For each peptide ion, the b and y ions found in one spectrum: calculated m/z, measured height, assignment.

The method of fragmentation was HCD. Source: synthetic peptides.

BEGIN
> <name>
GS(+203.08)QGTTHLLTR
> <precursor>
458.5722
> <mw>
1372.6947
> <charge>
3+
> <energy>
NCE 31
No.,m/e,INTENSITY,Annotation
1,1026.569,19,y9
2,898.510,100,y8
3,841.489,30,y7
4,740.441,43,y6
5,639.394,43,y5
6,513.788,16,y9^2+
7,502.335,43,y4
8,449.759,46,y8^2+
9,421.248,9,y7^2+
10,389.251,37,y3
11,370.724,6,y6^2+
12,320.200,12,y5^2+
13,276.167,22,y2
14,175.119,16,y1
END

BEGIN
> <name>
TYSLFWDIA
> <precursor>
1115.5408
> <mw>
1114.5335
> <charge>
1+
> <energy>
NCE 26
No.,m/e,INTENSITY,Annotation
1,1026.493,44,b8
2,913.409,100,b7
3,798.382,50,b6
4,651.314,21,y5
5,612.303,71,b5
6,504.245,31,y4
7,465.234,53,b4
8,352.150,64,b3
9,265.118,37,b2
10,203.139,12,y2
END

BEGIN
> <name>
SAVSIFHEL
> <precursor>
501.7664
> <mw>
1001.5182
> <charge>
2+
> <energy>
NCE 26
No.,m/e,INTENSITY,Annotation
1,915.493,3,y8
2,844.456,42,y7
3,745.388,100,y6
4,658.356,21,y5
5,545.272,26,y4
6,458.261,2,b5
7,422.732,11,y7^2+
8,398.203,18,y3
9,345.177,6,b4
10,329.682,2,y5^2+
11,258.145,17,b3
12,159.076,41,b2
13,132.102,2,y1
END

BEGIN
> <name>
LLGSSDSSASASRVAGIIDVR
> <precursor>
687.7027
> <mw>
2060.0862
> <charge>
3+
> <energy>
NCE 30
No.,m/e,INTENSITY,Annotation
1,974.508,12,y20^2+
2,917.966,100,y19^2+
3,889.456,12,y18^2+
4,845.940,19,y17^2+
5,802.424,11,y16^2+
6,744.910,12,y15^2+
7,743.441,2,y7
8,701.394,6,y14^2+
9,672.404,2,y6
10,660.320,4,b7
11,659.833,2,b14^2+
12,657.878,4,y13^2+
13,622.359,2,y12^2+
14,578.844,1,y11^2+
15,371.229,1,b4
16,284.197,4,b3
17,274.187,33,y2
18,227.175,17,b2
19,175.119,2,y1
END

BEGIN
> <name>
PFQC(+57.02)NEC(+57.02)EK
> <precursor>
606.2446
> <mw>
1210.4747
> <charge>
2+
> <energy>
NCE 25
No.,m/e,INTENSITY,Annotation
1,1114.429,46,y8
2,1065.376,9,b8
3,967.361,100,y7
4,936.334,3,b7
5,839.302,64,y6
6,776.303,10,b6
7,679.272,20,y5
8,647.261,3,b5
9,565.229,9,y4
10,557.718,38,y8^2+
11,533.218,8,b4
12,484.184,21,y7^2+
13,436.186,17,y3
14,373.187,38,b3
15,276.155,6,y2
16,245.128,72,b2
17,147.113,14,y1
END

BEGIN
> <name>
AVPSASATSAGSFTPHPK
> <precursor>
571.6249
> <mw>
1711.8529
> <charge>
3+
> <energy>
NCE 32
No.,m/e,INTENSITY,Annotation
1,1358.670,2,y14
2,1287.633,7,y13
3,1200.601,7,y12
4,1129.564,24,y11
5,1028.516,32,y10
6,941.484,28,y9
7,870.447,100,y8
8,813.425,35,y7
9,772.384,60,b9
10,771.881,66,y16^2+
11,726.393,47,y6
12,723.355,21,y15^2+
13,679.839,11,y14^2+
14,644.320,10,y13^2+
15,600.804,6,y12^2+
16,579.325,55,y5
17,565.285,9,y11^2+
18,514.762,7,y10^2+
19,478.277,73,y4
20,471.246,11,y9^2+
21,435.727,21,y8^2+
22,407.216,11,y7^2+
23,381.224,17,y3
24,363.700,9,y6^2+
25,355.198,3,b4
26,290.166,3,y5^2+
27,244.166,78,y2
28,239.642,2,y4^2+
29,171.113,33,b2
30,147.113,25,y1
END

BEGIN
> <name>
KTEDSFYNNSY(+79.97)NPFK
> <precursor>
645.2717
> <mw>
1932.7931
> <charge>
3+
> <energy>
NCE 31
No.,m/e,INTENSITY,Annotation
1,1099.469,4,b9
2,1063.424,19,y8
3,985.426,18,b8
4,949.382,35,y7
5,871.383,36,b7
6,835.339,61,y6
7,748.307,55,y5
8,708.320,100,b6
9,593.754,2,b10^2+
10,561.251,29,b5
11,505.277,21,y4
12,474.219,14,b4
13,418.173,4,y6^2+
14,391.234,59,y3
15,359.193,5,b3
16,294.181,12,y2
17,230.150,5,b2
18,147.113,24,y1
END

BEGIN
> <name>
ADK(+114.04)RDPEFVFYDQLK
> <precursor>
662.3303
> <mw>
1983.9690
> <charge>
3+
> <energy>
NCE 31
No.,m/e,INTENSITY,Annotation
1,1285.646,2,y10
2,1188.594,2,y9
3,1172.569,5,b9
4,1073.501,16,b8
5,1059.551,20,y8
6,957.473,2,y14^2+
7,926.433,23,b7
8,912.483,35,y7
9,899.960,5,y13^2+
10,813.414,100,y6
11,797.390,2,b6
12,778.891,2,y12^2+
13,741.854,1,b11^2+
14,700.337,31,b5
15,666.346,50,y5
16,660.323,3,b10^2+
17,643.327,12,y10^2+
18,586.788,14,b9^2+
19,585.310,3,b4
20,537.254,33,b8^2+
21,503.282,20,y4
22,463.720,19,b7^2+
23,456.745,1,y7^2+
24,429.209,2,b3
25,407.211,6,y6^2+
26,399.199,2,b6^2+
27,388.255,9,y3
28,350.672,4,b5^2+
29,260.197,6,y2
30,187.071,3,b2
31,147.113,6,y1
END

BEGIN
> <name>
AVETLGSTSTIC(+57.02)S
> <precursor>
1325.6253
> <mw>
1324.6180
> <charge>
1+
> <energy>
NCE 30
No.,m/e,INTENSITY,Annotation
1,759.388,27,b8
2,658.341,40,b7
3,571.309,71,b6
4,514.287,48,b5
5,401.203,100,b4
6,379.165,22,y3
7,266.081,79,y2
8,171.113,38,b2
END

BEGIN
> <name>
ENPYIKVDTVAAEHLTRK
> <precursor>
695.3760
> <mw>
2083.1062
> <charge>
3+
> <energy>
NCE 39
No.,m/e,INTENSITY,Annotation
1,1339.733,30,y12
2,1240.664,44,y11
3,1125.637,26,y10
4,1024.590,20,y9
5,925.521,90,y8
6,854.484,48,y7
7,783.447,32,y6
8,734.418,26,y13^2+
9,670.370,21,y12^2+
10,654.405,63,y5
11,620.836,17,y11^2+
12,517.346,37,y4
13,463.264,15,y8^2+
14,427.746,13,y7^2+
15,404.262,25,y3
16,341.146,14,b3
17,327.706,25,y5^2+
18,244.093,50,b2
19,147.113,100,y1
END

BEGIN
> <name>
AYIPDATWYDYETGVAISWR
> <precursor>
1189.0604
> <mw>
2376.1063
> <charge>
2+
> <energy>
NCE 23
No.,m/e,INTENSITY,Annotation
1,1746.812,1,y14
2,1645.765,3,y13
3,1459.685,7,y12
4,1296.622,7,y11
5,1196.526,2,b10
6,1181.595,5,y10
7,1081.499,5,b9
8,1072.010,13,y18^2+
9,1018.532,5,y9
10,1015.468,100,y17^2+
11,918.436,6,b8
12,889.489,6,y8
13,788.441,4,y7
14,732.356,6,b7
15,632.352,15,y5
16,631.309,7,b6
17,561.314,5,y4
18,448.230,16,y3
19,348.192,5,b3
20,235.108,10,b2
21,175.119,3,y1
END

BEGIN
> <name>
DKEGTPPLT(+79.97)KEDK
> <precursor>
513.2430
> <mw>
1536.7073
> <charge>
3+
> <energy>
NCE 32
No.,m/e,INTENSITY,Annotation
1,1007.481,14,y8
2,910.428,20,y7
3,647.800,20,y11^2+
4,638.795,25,b11^2+
5,628.294,16,b6
6,574.273,14,b10^2+
7,531.241,51,b5
8,519.277,17,y4
9,504.244,100,y8^2+
10,391.182,9,y3
11,373.172,29,b3
12,363.177,15,b7^2+
13,314.650,34,b6^2+
14,262.140,38,y2
15,244.129,30,b2
16,147.113,46,y1
END

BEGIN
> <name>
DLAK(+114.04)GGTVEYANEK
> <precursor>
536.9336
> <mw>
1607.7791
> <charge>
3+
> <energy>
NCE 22
No.,m/e,INTENSITY,Annotation
1,1067.500,7,y10
2,1010.479,1,y9
3,985.495,3,b9
4,856.452,5,b8
5,852.410,5,y7
6,757.384,14,b7
7,753.341,38,y6
8,690.841,100,y12^2+
9,656.336,3,b6
10,655.323,28,y11^2+
11,624.299,30,y5
12,542.293,4,b4
13,534.254,3,y10^2+
14,493.251,3,b9^2+
15,461.235,11,y4
16,428.730,2,b8^2+
17,426.709,5,y7^2+
18,390.198,4,y3
19,379.196,1,b7^2+
20,377.174,3,y6^2+
21,312.653,4,y5^2+
22,300.155,6,b3
23,276.155,2,y2
24,229.118,29,b2
END